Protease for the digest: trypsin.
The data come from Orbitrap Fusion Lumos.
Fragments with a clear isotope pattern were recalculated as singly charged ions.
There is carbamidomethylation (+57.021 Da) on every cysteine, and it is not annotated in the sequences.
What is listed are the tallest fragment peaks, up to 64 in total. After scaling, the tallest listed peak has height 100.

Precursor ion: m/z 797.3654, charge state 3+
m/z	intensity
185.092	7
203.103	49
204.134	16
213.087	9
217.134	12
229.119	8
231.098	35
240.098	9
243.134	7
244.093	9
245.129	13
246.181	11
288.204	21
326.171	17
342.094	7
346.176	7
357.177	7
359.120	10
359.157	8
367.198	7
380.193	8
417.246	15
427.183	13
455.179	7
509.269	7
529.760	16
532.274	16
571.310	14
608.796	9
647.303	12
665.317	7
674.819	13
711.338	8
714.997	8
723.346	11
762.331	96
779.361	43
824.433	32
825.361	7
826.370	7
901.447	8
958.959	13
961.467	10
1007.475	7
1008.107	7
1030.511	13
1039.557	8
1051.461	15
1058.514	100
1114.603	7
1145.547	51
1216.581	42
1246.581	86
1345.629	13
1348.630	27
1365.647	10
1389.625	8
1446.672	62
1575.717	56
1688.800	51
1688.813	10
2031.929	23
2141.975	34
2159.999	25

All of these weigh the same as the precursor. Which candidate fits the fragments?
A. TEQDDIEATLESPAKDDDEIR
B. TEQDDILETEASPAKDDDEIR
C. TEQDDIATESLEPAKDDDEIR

The peptide is TEQDDILETEASPAKDDDEIR (B).

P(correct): 0.99
Ions assigned: {"int(SP)": 185.092, "a2": 203.103, "b2-H2O": 213.087, "int(DI)": 229.119, "b2": 231.098, "int(LE)": 243.134, "int(QD)": 244.093, "y2": 288.204, "int(QDD)": 359.120, "b3": 359.157, "y3": 417.246, "y9²⁺": 529.760, "y4": 532.274, "y11²⁺": 608.796, "y5": 647.303, "y6": 762.331, "y14-H2O²⁺": 779.361, "y16²⁺": 901.447, "y17²⁺": 958.959, "y8": 961.467, "y18-H2O²⁺": 1007.475, "y9": 1058.514, "y10": 1145.547, "y11": 1216.581, "y12": 1345.629, "y13": 1446.672, "y14": 1575.717, "y15": 1688.800, "y18": 2031.929, "y19-H2O": 2141.975, "y19": 2159.999}